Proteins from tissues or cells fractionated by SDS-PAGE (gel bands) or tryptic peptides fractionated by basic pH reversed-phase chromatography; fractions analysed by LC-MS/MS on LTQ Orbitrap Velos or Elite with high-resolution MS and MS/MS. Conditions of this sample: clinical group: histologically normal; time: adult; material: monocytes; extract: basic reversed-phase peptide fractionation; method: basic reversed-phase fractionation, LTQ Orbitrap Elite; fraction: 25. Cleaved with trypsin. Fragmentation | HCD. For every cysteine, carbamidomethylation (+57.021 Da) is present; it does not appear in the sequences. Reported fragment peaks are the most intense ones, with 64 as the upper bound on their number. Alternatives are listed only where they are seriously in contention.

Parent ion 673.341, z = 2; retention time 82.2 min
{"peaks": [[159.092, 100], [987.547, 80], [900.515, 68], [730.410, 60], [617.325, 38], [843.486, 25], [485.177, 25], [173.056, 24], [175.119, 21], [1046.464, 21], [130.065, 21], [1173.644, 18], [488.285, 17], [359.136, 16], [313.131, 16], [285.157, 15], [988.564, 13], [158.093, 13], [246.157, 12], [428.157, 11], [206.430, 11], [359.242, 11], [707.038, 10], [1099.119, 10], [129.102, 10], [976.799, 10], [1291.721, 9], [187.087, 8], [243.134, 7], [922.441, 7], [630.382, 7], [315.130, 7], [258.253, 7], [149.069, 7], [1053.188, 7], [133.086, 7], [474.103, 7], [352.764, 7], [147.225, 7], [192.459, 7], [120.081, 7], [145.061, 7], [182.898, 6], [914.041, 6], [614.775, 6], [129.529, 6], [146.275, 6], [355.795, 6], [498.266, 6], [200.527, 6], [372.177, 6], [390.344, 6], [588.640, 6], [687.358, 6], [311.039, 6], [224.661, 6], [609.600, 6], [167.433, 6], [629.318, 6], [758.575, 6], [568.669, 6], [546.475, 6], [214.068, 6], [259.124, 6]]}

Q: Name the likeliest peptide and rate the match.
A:
  (+43.01)-EWSGLLEELAR | almost certain, 99%

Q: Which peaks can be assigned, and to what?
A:
145.061  a1
158.093  y1-NH3
159.092  immonium W
173.056  b1
175.119  y1
243.134  int LE
246.157  y2
359.136  b2
359.242  y3
372.177  int LEE
428.157  b3-H2O
485.177  b4-H2O
488.285  y4
617.325  y5
730.410  y6
900.515  y8
987.547  y9

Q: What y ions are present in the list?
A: y1, y2, y3, y4, y5, y6, y8 and y9.